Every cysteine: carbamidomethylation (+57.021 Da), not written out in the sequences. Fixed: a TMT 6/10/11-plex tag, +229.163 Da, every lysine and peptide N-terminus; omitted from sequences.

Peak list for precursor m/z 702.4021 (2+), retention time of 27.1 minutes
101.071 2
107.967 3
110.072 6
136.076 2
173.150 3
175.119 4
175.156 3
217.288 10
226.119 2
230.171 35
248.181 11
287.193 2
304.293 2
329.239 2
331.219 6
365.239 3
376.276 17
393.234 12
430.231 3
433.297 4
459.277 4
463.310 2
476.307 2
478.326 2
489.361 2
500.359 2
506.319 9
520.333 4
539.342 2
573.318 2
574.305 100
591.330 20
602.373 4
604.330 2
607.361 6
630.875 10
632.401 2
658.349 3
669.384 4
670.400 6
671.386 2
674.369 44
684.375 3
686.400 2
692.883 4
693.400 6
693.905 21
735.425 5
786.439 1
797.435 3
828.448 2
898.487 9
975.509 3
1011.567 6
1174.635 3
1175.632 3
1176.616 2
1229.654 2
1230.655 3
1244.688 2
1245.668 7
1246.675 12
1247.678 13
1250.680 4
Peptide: YIYQSGSK
How sure: 0.99
Competing matches: -
Monoisotopic mass: 1402.7862 Da
Matched intensity: 26%
Species: Rattus norvegicus
Observed mass: 1402.790 Da
Peptide ends: one end was not made by the enzyme
Order not fixed by the main ion series: none
Matched peaks:
- 230.17: whole tag
- 376.28: y_1
- 393.23: b_1
- 506.32: b_2
- 898.49: y_6
- 607.36: y_4
- 693.40: prec-H2O++
- 1011.57: y_7
- 735.43: y_5
- 669.38: b_3
- 520.33: y_3
- 797.44: b_4
- 365.24: a_1
- 136.08: imm Y
- 478.33: a_2
- 101.07: imm Q
- 463.31: y_2

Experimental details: The sample originates from Rattus norvegicus. Sample details: material: adenohypophysis; multiplexed conditions: negative control and GnRH (gonadorelin) treated. Proteins were proteolysed with trypsin. MS2 spectra: HCD, acquired on Q Exactive HF.